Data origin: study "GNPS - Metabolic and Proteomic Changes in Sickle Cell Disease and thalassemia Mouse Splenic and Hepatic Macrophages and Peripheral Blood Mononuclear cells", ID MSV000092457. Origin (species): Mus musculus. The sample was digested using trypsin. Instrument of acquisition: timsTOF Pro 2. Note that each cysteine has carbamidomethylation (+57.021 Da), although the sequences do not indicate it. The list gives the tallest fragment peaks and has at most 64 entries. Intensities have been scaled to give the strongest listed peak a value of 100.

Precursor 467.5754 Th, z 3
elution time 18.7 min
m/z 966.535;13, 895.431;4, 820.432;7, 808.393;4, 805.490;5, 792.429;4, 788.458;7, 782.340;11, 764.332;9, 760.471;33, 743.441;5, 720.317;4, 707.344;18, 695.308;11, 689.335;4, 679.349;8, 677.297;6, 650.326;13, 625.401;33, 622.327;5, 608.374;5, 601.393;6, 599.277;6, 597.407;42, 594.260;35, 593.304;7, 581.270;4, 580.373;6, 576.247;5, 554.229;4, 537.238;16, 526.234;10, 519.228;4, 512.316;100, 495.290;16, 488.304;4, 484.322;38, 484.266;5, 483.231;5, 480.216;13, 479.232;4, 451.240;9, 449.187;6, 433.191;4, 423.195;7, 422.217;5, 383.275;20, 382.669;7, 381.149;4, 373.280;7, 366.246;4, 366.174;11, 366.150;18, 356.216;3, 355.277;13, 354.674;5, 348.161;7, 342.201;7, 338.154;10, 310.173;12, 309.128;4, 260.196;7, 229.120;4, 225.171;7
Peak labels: 966.535 [y10], 260.196 [y2], 373.280 [y3], 601.393 [y5], 599.277 [b8-CH4SO], 488.304 [y4]
Top candidate: VM(+15.99)STGGGGHLDLLK
Confidence: 90%
Molecular formula: C59H101N17O20S
Calculated monoisotopic mass: 1399.7130 Da
Error: -6.1 ppm
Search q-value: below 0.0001
From protein: Polyunsaturated fatty acid lipoxygenase ALOX15 (Alox15, P39654)
Species: Mus musculus
Measured neutral mass: 1399.704 Da